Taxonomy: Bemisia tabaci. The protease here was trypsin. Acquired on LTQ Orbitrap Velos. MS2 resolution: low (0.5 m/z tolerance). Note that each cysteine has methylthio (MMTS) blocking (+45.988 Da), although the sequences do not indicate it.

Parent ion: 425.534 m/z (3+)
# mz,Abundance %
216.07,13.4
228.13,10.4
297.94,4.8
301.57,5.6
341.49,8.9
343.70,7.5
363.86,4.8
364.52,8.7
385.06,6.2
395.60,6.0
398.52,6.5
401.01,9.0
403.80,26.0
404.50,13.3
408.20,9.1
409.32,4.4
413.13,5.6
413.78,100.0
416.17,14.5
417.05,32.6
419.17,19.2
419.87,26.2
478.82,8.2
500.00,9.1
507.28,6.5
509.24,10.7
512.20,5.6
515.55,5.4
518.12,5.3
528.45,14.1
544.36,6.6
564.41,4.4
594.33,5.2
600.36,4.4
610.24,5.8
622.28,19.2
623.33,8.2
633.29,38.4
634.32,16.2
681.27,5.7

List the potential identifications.
1) HLIPCASSGESK 99%

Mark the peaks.
507.28 = y5, 594.33 = y6, 297.94 = y6²⁺, 610.24 = b5, 681.27 = b6, 341.49 = b6²⁺, 216.07 = y2-H2O, 419.17 = b8-H2O²⁺